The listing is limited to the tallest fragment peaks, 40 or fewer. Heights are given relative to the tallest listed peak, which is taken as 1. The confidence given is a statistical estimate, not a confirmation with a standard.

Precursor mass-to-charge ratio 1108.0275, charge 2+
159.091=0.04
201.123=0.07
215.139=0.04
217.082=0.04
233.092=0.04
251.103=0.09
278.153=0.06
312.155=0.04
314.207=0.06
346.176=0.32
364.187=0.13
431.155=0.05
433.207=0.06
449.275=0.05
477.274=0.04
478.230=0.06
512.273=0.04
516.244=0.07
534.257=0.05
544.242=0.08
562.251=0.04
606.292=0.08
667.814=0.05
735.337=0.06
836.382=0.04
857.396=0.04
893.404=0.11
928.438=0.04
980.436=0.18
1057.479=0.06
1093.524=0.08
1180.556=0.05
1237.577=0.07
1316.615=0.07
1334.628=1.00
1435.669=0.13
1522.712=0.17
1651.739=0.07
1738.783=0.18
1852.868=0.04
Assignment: YSILSESTPGSLSGTEQAEMK
Confidence in the match: 99%
Competing matches: n/a
Modifications: none; Formula: C93H151N23O37S; Cleavages seen: 17 of 20; Observed mass: 2214.040 Da; Residues the ladder does not order: Y1-S2, A18-E19, M20-K21
Peak annotations: int. SI = 201.123, int. SE = 217.082, b2-18 = 233.092, b2 = 251.103, y2 = 278.153, int. SIL = 314.207, b3-18 = 346.176, b3 = 364.187, a4 = 449.275, b4 = 477.274, y4 = 478.230, y5 = 606.292, y13(2+) = 667.814, y6 = 735.337, y7 = 836.382, y8 = 893.404, y9 = 980.436, y10 = 1093.524, y11 = 1180.556, y12 = 1237.577, y13-18 = 1316.615, y13 = 1334.628, y14 = 1435.669, y15 = 1522.712, y16 = 1651.739, y17 = 1738.783

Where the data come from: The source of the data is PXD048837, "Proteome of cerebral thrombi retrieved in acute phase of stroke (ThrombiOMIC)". Source organism: Homo sapiens. Conditions of this sample: material: cerebral thrombus; clinical group: acute ischemic stroke with large vessel occlusion; treatment: mechanical thrombectomy; extract: gel portion 130-40 kDa, in-gel tryptic digest. The proteins underwent trypsin digestion. Fragmentation by HCD; spectra measured on Q Exactive.